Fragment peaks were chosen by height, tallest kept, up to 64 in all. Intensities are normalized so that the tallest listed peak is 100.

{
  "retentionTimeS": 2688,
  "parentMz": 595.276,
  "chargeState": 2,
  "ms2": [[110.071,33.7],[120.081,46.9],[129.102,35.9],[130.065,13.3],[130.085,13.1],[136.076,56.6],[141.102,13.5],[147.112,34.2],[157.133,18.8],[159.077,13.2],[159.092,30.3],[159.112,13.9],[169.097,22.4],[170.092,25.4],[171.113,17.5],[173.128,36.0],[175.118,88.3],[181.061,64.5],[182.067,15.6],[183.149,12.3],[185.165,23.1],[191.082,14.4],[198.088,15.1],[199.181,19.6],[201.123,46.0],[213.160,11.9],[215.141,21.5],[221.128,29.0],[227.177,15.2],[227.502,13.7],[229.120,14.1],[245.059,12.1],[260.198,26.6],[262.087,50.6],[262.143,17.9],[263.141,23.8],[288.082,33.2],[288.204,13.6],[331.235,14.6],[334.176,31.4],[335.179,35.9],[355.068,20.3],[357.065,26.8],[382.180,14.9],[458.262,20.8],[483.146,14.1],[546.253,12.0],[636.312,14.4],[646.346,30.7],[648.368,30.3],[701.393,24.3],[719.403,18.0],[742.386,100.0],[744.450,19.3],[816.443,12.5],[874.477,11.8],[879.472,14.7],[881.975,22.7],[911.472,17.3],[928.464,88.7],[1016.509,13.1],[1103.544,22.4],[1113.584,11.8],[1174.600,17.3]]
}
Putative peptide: NM[+15.9949]WFGLYSR
P(correct): 90%
Modified residues: oxidation on M2 | Theoretical neutral mass: 1188.5386 Da | Matched intensity: 31% | Cleavages seen: 3 of 8 | Protein: Uridylate-specific endoribonuclease (ENDOU, A6QLQ8) | Residues: 267-275 | Organism: Bos taurus | Precursor neutral mass: 1188.537 Da | Order taken from the database: N1-M2, F4-S8
Matched peaks: 120.08 -> immonium F | 136.08 -> immonium Y | 159.09 -> immonium W | 175.12 -> y1 | 198.09 -> b2-CH4SO | 245.06 -> b2-NH3 | 262.09 -> b2 | 334.18 -> GLY internal | 742.39 -> y6 | 928.46 -> y7

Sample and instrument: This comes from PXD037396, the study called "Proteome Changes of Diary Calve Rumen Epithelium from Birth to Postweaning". The sample under study is from Bos taurus. Conditions of this sample: strain: Holstein; material: rumen epithelium. The proteins were cleaved with trypsin. The instrument was Q Exactive HF, and the fragmentation method was HCD.